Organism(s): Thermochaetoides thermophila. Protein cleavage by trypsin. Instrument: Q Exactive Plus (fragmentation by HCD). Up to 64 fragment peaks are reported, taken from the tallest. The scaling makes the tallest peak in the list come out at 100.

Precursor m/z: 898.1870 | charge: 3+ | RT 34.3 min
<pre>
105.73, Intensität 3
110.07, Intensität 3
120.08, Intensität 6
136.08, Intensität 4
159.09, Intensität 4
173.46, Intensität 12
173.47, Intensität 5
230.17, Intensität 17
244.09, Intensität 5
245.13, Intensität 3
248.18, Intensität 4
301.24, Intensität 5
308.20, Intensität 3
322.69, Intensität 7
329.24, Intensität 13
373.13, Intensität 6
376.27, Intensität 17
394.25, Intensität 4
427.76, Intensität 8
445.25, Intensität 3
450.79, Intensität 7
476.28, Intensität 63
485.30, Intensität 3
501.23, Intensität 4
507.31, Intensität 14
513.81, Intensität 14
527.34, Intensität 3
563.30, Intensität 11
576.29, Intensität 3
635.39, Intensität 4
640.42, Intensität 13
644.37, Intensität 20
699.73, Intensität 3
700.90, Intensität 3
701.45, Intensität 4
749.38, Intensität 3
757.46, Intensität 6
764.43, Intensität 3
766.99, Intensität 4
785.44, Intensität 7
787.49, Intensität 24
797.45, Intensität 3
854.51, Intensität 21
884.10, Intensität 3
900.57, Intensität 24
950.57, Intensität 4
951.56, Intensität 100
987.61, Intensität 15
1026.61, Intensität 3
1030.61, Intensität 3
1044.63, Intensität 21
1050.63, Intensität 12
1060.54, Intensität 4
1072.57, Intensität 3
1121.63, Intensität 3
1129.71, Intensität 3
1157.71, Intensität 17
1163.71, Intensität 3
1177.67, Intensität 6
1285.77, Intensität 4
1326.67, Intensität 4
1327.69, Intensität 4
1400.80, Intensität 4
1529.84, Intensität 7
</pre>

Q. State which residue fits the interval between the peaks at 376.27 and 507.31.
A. The interval measures 131.04 and matches methionine (M), residue mass 131.04.

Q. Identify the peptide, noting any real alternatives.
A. [TMT6plex]-VPTLFLSGLQDEIVPPIHMK[TMT6plex] 99%

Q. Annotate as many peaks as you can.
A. 110.07 imm H; 120.08 imm F; 230.17 intact tag; 244.09 internal QD; 301.24 a1; 308.20 internal PPI; 322.69 y3++; 329.24 b1; 373.13 internal QDE; 376.27 y1; 427.76 y5++; 445.25 internal PPIH; 476.28 y6++; 507.31 y2; 527.34 b3; 576.29 internal PPIHM; 640.42 b4; 644.37 y3; 757.46 y4; 787.49 b5; 854.51 y5; 900.57 b6; 951.56 y6; 987.61 b7; 1026.61 b8-H2O; 1044.63 b8; 1050.63 y7; 1129.71 a9; 1157.71 b9; 1163.71 y8; 1285.77 b10; 1400.80 b11; 1529.84 b12

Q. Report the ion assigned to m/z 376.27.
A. m/z 376.27 is assigned as y1, that is, the last residue (K), charge 1+.

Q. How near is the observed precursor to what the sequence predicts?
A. Using the theoretical m/z of 898.1886, one obtains an error of -1.8 ppm.